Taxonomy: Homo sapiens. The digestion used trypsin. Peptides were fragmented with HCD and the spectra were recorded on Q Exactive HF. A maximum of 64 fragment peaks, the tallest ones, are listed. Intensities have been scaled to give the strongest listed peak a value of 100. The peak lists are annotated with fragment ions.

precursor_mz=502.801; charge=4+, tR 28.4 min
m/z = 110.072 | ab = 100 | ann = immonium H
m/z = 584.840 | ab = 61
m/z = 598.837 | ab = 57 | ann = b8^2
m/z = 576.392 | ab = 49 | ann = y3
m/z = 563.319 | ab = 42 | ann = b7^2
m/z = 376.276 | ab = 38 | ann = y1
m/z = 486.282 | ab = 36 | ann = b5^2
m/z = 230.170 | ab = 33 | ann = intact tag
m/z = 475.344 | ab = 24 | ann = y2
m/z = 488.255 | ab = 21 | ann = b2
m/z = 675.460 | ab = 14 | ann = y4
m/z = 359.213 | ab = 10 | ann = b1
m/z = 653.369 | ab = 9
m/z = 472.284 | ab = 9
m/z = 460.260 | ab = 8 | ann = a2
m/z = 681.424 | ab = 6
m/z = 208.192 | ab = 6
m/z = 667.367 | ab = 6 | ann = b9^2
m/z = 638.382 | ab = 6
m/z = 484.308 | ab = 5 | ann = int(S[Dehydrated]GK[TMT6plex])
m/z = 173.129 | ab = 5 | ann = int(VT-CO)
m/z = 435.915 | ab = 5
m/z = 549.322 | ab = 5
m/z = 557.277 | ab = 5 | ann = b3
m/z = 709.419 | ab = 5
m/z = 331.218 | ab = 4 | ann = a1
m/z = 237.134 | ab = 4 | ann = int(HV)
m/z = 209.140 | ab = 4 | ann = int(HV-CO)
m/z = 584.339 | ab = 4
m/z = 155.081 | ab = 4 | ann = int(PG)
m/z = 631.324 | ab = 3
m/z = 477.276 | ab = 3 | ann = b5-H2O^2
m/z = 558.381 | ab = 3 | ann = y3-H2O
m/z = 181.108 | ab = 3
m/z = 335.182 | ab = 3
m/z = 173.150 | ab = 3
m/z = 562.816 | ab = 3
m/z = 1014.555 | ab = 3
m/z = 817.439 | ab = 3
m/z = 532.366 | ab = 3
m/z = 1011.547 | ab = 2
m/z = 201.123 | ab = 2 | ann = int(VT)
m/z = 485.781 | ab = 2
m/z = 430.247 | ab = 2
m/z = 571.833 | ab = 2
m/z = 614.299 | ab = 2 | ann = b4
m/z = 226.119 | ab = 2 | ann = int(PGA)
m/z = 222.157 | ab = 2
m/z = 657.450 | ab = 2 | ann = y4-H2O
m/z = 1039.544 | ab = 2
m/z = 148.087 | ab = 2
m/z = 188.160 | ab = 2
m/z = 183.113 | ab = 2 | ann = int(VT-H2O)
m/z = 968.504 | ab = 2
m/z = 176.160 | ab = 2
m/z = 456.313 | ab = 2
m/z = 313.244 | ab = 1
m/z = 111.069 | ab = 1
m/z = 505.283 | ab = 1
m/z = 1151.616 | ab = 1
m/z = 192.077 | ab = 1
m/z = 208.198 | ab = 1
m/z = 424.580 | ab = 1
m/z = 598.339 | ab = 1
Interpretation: [TMT6plex]-EES[Dehydrated]GK[TMT6plex]PGAHVTVK[TMT6plex]
Assignment confidence: 90%
Also possible: none in contention
Modifications: a TMT 6/10/11-plex tag on the N-terminus, dehydration on S3, a TMT 6/10/11-plex tag on K5 and a TMT 6/10/11-plex tag on K13; Formula: C81[13C]12H153N20[15N]3O25; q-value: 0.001; Protein: Heterogeneous nuclear ribonucleoproteins A2/B1 (HNRNPA2B1, P22626); Residues: 100-112